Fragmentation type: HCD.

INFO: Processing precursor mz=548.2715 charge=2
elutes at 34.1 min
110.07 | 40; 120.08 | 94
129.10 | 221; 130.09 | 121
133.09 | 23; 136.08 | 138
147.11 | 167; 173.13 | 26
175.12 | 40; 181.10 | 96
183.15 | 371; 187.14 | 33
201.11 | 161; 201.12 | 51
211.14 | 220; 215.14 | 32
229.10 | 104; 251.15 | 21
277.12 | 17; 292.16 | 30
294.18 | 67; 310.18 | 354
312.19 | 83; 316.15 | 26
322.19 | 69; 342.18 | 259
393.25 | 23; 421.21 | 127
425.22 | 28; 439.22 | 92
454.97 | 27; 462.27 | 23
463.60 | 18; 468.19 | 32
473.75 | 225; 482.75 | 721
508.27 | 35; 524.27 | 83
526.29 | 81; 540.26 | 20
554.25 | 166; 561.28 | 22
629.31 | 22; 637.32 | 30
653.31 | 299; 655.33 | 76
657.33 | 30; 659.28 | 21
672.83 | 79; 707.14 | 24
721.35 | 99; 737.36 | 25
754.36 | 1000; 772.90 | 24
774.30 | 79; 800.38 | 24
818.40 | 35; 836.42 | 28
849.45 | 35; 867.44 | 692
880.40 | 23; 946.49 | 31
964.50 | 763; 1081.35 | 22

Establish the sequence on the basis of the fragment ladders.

From precursor m/z 548.2715 and charge 2+, the neutral mass comes to 1094.528 Da.

y series | from C-terminus | start H2O + H+ (19.018):
y1 147.11: +128.09 = K
y2 310.18: +163.07 = Y
y3 439.22: +129.04 = E
y4 554.25: +115.03 = D
y5 653.31: +99.06 = V
y6 754.36: +101.05 = T
y7 867.44: +113.08 = L/I
y8 964.50: +97.06 = P
Taking the last y ion from MH+ leaves 131.04 = M

Starting from a proton (1.007), the b series reads from the N-terminus:
b2 229.10: +228.09 = a gap that could be D + L/I, or E + V, or M + P, or N + N
b3 342.18: +113.08 = L/I
b? 657.33: +315.15 = a stretch of undetermined residues
Step from the final b ion to the whole peptide (MH+ - H2O): 420.20 = a stretch of undetermined residues

Assigned peptide MPLTVDEYK, theoretical mass 1094.532 Da. The ladders do not distinguish L from I.

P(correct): 0.99
Peak assignments: 754.36 [y(6)] | 964.50 [y(8)] | 482.75 [y(8) 2+] | 867.44 [y(7)] | 183.15 [PL-CO internal] | 310.18 [y(2)] | 653.31 [y(5)] | 342.18 [b(3)] | 473.75 [y(8)-H2O 2+] | 129.10 [y(1)-H2O] | 211.14 [PL internal] | 147.11 [y(1)] | 554.25 [y(4)] | 201.11 [a(2)] | 136.08 [imm(Y)] | 421.21 [y(3)-H2O] | 130.09 [y(1)-NH3] | 229.10 [b(2)] | 439.22 [y(3)] | 312.19 [PLT internal] | 526.29 [PLTVD internal] | 655.33 [PLTVDE internal] | 294.18 [PLT-H2O internal] | 201.12 [TV internal] | 187.14 [LT-CO internal] | 215.14 [LT internal] | 946.49 [y(8)-H2O] | 657.33 [b(6)] | 292.16 [y(2)-H2O] | 425.22 [b(4)-H2O] | 173.13 [TV-CO internal] | 316.15 [TVD internal]